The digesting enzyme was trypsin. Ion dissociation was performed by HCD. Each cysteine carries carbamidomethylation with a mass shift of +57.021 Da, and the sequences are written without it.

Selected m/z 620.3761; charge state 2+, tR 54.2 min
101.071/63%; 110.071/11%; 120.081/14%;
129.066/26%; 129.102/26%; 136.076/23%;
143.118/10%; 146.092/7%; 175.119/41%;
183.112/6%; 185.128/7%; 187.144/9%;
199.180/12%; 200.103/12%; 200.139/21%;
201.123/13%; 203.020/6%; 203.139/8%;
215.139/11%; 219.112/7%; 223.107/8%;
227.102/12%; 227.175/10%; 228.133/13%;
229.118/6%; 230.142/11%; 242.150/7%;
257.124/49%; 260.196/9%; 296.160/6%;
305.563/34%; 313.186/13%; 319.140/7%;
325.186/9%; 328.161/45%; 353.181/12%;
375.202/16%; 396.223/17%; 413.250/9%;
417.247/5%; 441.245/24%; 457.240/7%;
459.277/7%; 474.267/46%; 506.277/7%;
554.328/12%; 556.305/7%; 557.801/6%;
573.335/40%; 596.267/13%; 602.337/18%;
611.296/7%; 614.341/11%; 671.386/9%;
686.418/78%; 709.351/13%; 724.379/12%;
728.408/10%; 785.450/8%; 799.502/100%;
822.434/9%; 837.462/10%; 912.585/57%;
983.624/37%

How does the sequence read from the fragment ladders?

The precursor ion (m/z 620.3761, charge 2+) has a neutral mass of 1238.738 Da.

y series | from C-terminus | start H2O + H+ (19.018):
y1 175.119: +156.101 = R
y3 417.247: +242.128 = maybe E + L/I, or K + N; order not shown
y4 474.267: +57.020 = G
y5 573.335: +99.068 = V
y6 686.418: +113.083 = L/I
y7 799.502: +113.084 = L/I
y8 912.585: +113.083 = L/I
y9 983.624: +71.039 = A
From the end of the y ladder to the whole peptide (MH+): 256.12 = a gap consistent with Q + Q

b-ion ladder, read starting at the N-terminus, from a single proton (1.007):
b 129.066: +128.059 = maybe Q, or A + G; order not shown
b 257.124: +128.058 = Q
b 328.161: +71.037 = A
b 441.245: +113.084 = L/I
b 554.328: +113.083 = L/I

Together the steps give <gap 128.059>QALLLVG<gap 242.128>R, with each open stretch written as its mass. L = Leu or Ile.

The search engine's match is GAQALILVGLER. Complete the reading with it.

GA accounts for the 128.059 gap (calc. 128.059).
LE accounts for the 242.128 gap (calc. 242.127).
Whole peptide: calculated 1238.735 Da, measured 1238.738.

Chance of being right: 99%
Peak annotations: 175.119 y1; 417.247 y3; 474.267 y4; 573.335 y5; 686.418 y6; 799.502 y7; 912.585 y8; 983.624 y9; 129.066 b2; 257.124 b3; 328.161 b4; 441.245 b5; 554.328 b6; 457.240 y4-NH3; 556.305 y5-NH3; 101.071 a2; 413.250 a5; 185.128 int. AL; 199.180 int. LI-CO; 200.103 int. AQ; 227.175 int. LI; 313.186 int. QAL